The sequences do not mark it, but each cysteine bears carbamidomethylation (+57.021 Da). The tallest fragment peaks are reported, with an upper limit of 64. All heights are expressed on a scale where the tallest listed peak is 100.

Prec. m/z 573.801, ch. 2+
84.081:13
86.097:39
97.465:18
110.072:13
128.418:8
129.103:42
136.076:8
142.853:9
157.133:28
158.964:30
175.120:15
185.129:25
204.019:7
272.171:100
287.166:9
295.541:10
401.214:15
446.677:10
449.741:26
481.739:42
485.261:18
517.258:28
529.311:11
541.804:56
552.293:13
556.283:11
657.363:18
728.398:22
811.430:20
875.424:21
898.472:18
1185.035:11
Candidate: LASM[Oxidation]AQKEPR (prob. 99%)
Calculated mass: 1145.5863 Da; Matched intensity: 72%; From protein: Threonine--tRNA ligase, mitochondrial (TARS2, Q9BW92); Location: 50-59; Taxon: Homo sapiens; Residues the ladder does not order: S3-M4
What each peak is: K-NH3 immonium = 84.081, L/I immonium = 86.097, a2 = 157.133, y1 = 175.120, b2 = 185.129, y2 = 272.171, y3 = 401.214, y8-CH4SO^2 = 449.741, y8^2 = 481.739, y9-CH4SO^2 = 485.261, y9^2 = 517.258, y4 = 529.311, parent-CH4SO^2 = 541.804, y5 = 657.363, y6 = 728.398, y7-CH4SO = 811.430, b8 = 875.424, y8-CH4SO = 898.472

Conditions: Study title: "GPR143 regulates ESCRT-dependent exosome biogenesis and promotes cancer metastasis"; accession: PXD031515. In terms of species, the sample is from Homo sapiens. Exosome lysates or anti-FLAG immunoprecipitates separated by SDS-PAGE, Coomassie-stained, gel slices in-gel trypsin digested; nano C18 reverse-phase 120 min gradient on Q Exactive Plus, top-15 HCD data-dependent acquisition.